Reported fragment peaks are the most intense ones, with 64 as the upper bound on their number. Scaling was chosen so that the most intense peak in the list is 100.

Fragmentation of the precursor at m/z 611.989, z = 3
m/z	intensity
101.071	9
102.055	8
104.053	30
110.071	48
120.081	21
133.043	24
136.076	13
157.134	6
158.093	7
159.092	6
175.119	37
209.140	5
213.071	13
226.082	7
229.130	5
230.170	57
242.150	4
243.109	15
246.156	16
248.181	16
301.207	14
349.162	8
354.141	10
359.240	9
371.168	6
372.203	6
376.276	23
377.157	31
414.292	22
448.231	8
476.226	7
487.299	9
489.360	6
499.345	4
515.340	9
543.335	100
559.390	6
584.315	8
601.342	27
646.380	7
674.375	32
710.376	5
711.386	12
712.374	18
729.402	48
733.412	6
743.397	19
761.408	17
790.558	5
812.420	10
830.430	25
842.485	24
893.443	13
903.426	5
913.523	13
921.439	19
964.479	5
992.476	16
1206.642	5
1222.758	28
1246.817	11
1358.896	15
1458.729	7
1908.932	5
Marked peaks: [(175.119, "y1 +R"), (246.156, "y2 +A"), (359.240, "y3 +L"), (487.299, "y4 +Q"), (601.342, "y5 +N"), (729.402, "y6 +Q"), (842.485, "y7 +I"), (913.523, "y8 +A"), (301.207, "b1 +(+229.16)-A"), (414.292, "b2 +L"), (543.335, "b3 +E"), (674.375, "b4 +M"), (761.408, "b5 +S"), (921.439, "b6 +C(+57.02)"), (992.476, "b7 +A"), (158.093, "y1-NH3"), (229.130, "y2-NH3"), (584.315, "y5-NH3"), (712.374, "y6-NH3"), (743.397, "b5-H2O"), (903.426, "b6-H2O"), (515.340, "a3"), (646.380, "a4"), (733.412, "a5"), (893.443, "a6"), (964.479, "a7"), (242.150, "int IQ"), (243.109, "int QN"), (371.168, "int QNQ"), (101.071, "Imm-Q"), (102.055, "Imm-E"), (104.053, "Imm-M"), (133.043, "Imm-C(cam)"), (230.170, "cleaved tag")]
ID: (+229.16)-ALEMSC(+57.02)AIQNQLAR
Estimated probability: 99%
Not ruled out: -
Modified residues: a TMT 6/10/11-plex tag on the N-terminus and carbamidomethylation on C6
Measured neutral mass: 1832.945 Da
Order taken from the database: none

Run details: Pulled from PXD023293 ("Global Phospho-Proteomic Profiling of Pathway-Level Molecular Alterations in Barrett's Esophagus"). The specimen is from Homo sapiens. The sample: material: esophageal biopsy; multiplexed: Barrett's esophagus, paired adjacent normal and non-Barrett's control biopsies. Cleaved with trypsin. The measurements were made on Q Exactive HF-X. The software merged each recognised isotope cluster into one peak at charge 1.